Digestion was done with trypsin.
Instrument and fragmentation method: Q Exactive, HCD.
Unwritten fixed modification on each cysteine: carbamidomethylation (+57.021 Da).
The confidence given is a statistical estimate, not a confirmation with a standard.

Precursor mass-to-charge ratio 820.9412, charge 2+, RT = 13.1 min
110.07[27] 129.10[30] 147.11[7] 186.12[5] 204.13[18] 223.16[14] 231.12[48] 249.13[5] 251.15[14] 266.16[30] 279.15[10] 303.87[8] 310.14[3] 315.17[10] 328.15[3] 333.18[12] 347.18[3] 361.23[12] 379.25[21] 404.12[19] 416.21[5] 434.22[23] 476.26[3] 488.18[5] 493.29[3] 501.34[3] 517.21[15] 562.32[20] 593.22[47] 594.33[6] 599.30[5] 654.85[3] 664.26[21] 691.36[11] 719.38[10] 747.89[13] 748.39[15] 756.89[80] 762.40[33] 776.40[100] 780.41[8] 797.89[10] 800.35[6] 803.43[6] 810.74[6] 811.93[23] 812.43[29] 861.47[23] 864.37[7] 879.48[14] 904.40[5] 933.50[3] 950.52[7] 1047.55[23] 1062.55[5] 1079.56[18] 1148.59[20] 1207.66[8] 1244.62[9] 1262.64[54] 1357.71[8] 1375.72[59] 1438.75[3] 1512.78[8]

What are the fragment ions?
147.11 y1 +K; 204.13 y2 +G; 333.18 y3 +E; 434.22 y4 +T; 562.32 y5 +K; 691.36 y6 +E; 762.40 y7 +A; 861.47 y8 +V; 1047.55 y9 +W; 1148.59 y10 +T; 1262.64 y11 +N; 1375.72 y12 +I; 1512.78 y13 +H; 756.89 y13²⁺; 266.16 b2 +KH; 379.25 b3 +I; 493.29 b4 +N; 594.33 b5 +T; 780.41 b6 +W; 879.48 b7 +V; 950.52 b8 +A; 1079.56 b9 +E; 1207.66 b10 +K; 654.85 b11²⁺ +T; 719.38 b12²⁺ +E; 747.89 b13²⁺ +G; 129.10 y1-H2O; 186.12 y2-H2O; 315.17 y3-H2O; 416.21 y4-H2O; 1244.62 y11-H2O; 1357.71 y12-H2O; 748.39 y13-NH3²⁺; 249.13 b2-NH3; 361.23 b3-H2O; 476.26 b4-NH3; 811.93 p-H2O²⁺; 812.43 p-NH3²⁺; 223.16 int. HI-CO; 251.15 int. HI; 110.07 imm(H)

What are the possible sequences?
KHINTWVAEKTEGK - 99%